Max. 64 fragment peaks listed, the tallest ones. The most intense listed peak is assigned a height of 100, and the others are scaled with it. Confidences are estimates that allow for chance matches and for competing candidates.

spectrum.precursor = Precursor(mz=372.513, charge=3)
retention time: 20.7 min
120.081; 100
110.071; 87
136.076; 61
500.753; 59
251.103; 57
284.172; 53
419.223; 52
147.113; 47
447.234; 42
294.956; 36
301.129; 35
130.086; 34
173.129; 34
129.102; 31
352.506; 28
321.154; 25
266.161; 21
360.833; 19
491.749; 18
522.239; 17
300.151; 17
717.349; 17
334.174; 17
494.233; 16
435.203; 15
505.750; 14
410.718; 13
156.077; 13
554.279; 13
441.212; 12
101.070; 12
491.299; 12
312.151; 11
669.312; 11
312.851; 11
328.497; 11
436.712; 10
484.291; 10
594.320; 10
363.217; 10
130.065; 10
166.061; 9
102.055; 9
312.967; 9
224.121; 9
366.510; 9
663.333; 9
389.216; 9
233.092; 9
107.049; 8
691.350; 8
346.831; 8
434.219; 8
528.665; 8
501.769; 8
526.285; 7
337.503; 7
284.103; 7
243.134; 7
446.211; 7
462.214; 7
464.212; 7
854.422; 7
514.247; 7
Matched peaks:
y1 147.113
y2 284.172
y3 447.234
y3^2+ 224.121
y6^2+ 419.223
y7^2+ 500.753
y7^3+ 334.174
b3 435.203
b4 522.239
y1-18 129.102
y1-17 130.086
y2-18 266.161
y5-18 663.333
y7-18^2+ 491.749
a2 251.103
a4 494.233
parent-18^3+ 366.510
internal-YH 301.129
imm(H) 110.071
imm(F) 120.081
imm(Y) 136.076
Best match: DYRSFYHK, probability 99%
Elemental formula: C52H70N14O14; Theoretical neutral mass: 1114.5196 Da; Intensity explained: 60%; Protein: [F-actin]-monooxygenase MICAL3 (MICAL3, Q7RTP6); Protein's organism: Homo sapiens; Precursor neutral mass: 1114.517 Da; Residues the ladder does not order: none

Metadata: Material from Homo sapiens was analysed. Enzyme used for proteolysis: trypsin. MS2 fragmentation method: HCD.